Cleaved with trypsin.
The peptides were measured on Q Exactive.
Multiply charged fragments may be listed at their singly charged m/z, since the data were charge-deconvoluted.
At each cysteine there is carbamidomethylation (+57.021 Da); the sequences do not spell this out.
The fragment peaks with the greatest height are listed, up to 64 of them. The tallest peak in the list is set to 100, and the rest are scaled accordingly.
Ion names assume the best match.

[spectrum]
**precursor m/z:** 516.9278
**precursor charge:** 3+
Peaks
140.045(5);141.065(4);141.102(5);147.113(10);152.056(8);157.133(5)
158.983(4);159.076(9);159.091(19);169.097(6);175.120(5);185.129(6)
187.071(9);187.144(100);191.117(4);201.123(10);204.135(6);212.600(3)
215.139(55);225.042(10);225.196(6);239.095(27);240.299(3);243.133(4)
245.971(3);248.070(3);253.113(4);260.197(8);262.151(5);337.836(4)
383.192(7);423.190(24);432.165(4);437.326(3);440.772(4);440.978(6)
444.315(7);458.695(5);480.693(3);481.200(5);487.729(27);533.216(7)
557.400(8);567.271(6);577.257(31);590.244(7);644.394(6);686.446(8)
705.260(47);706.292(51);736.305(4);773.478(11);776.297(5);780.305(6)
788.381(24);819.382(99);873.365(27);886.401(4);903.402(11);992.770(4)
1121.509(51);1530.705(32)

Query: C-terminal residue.
K (lysine).

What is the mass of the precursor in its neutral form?
Neutral mass: 1547.762 Da; formula: (m/z − 1.00728) × 3.

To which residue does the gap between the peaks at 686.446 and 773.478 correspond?
Measured gap 87.032 versus residue mass 87.032: a match to serine (S).

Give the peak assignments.
147.113 [y1] | 260.197 [y2] | 187.144 [y3(2+)] | 444.315 [y4] | 557.400 [y5] | 686.446 [y6] | 773.478 [y7] | 432.165 [b3] | 533.216 [b4] | 590.244 [b5] | 705.260 [b6] | 776.297 [b7]

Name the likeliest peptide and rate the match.
RDCTGDASEIALLK [confident]

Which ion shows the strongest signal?
m/z: 187.144 | Ion: y3(2+) | Description: the last 3 residues (LLK), charge 2+